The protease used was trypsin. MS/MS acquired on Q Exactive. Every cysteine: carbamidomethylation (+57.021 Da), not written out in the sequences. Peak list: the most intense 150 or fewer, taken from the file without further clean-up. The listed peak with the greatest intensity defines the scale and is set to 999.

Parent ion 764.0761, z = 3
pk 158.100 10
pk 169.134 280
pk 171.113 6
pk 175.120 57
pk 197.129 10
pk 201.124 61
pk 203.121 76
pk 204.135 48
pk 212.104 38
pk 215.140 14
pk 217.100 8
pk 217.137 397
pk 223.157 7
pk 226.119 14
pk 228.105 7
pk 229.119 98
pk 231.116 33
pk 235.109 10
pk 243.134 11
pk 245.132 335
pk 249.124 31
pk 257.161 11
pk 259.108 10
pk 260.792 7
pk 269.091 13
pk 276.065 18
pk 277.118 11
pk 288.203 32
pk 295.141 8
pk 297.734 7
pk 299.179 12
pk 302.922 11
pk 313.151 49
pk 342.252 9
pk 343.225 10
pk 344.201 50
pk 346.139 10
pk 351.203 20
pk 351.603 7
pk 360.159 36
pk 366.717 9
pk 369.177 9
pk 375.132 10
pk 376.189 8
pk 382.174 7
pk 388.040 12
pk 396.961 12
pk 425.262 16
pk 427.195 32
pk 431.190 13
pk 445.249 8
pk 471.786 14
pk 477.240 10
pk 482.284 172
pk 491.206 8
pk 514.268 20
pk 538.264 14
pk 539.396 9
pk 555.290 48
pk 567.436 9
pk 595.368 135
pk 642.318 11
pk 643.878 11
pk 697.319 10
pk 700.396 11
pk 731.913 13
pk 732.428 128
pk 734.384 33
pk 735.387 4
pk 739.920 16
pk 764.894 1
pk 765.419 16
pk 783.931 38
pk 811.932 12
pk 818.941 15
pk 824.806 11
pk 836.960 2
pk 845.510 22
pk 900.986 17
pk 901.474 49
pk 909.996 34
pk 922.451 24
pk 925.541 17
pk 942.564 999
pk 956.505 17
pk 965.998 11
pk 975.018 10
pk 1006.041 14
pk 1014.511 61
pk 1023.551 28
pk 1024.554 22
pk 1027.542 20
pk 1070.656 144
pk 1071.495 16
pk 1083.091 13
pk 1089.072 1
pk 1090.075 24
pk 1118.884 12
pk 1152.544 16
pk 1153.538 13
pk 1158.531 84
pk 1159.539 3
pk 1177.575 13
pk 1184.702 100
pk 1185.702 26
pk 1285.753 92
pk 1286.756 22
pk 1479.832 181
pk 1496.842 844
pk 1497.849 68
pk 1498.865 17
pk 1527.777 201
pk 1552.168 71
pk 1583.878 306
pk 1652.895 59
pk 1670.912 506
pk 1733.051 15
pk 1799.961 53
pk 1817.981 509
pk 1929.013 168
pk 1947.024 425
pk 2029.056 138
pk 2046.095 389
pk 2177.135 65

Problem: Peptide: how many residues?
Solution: 20 amino acid residues.

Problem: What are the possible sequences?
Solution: IMVEFSSPNTNKPLHLGHLR [99%]

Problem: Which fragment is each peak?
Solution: internal LG (171.113) | y1 (175.120) | internal VE-CO (201.124) | internal MV-CO (203.121) | internal PN (212.104) | a2 (217.137) | internal VE (229.119) | internal MV (231.116) | internal FS (235.109) | b2 (245.132) | internal EF-CO (249.124) | internal EF-H2O (259.108) | internal EF (277.118) | y2 (288.203) | internal PNT-H2O (295.141) | internal PNT (313.151) | b3 (344.201) | internal MVE (360.159) | y6^2 (366.717) | internal VEF (376.189) | y3 (425.262) | internal PNTN (427.195) | y8^2 (471.786) | y4 (482.284) | internal PNTNK (555.290) | y5 (595.368) | y12^2 (700.396) | y6 (732.428) | y13-H2O^2 (739.920) | y14-NH3^2 (783.931) | y7 (845.510) | y16-NH3^2 (900.986) | y8-NH3 (925.541) | y8 (942.564) | y18^2 (1023.551) | y9 (1070.656) | y19^2 (1089.072) | y10 (1184.702) | y10+i (1185.702) | y11 (1285.753) | y11+i (1286.756) | y13-NH3 (1479.832) | y13 (1496.842) | y13+i (1497.849) | y13+2i (1498.865) | y14 (1583.878) | y15-H2O (1652.895) | y15 (1670.912) | y16-H2O (1799.961) | y16 (1817.981) | y17-H2O (1929.013) | y17 (1947.024) | y18-NH3 (2029.056) | y18 (2046.095) | y19 (2177.135)

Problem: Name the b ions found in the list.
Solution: b2 and b3.

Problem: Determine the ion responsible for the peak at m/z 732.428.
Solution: The peak at m/z 732.428 comes from y6, that is, the last 6 residues (HLGHLR), charge 1+.

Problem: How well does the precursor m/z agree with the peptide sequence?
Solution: Calculated m/z 764.0757 implies an error of +0.6 ppm.